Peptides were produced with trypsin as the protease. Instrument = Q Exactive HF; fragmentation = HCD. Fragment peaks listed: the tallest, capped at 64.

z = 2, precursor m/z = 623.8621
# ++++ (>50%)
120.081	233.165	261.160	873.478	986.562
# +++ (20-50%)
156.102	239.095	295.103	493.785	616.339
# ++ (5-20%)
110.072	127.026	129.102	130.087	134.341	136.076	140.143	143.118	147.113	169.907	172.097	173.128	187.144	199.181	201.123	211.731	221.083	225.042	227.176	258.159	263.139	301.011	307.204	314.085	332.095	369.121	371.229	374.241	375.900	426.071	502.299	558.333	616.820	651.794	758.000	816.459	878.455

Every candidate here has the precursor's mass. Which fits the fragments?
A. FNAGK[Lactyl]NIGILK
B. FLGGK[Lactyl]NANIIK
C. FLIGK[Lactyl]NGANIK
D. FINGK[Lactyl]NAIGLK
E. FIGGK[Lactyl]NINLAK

(C)

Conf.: very likely, 90%
Annotation: 873.478 b8, 233.165 a2, 261.160 b2, 986.562 y9, 120.081 F immonium, 616.339 y6, 493.785 y9^2+, 129.102 y1-18, 147.113 y1, 502.299 y5, 371.229 internal IGK[Lactyl], 199.181 internal LI-28, 816.459 y7, 374.241 b3, 130.087 y1-17, 227.176 internal LI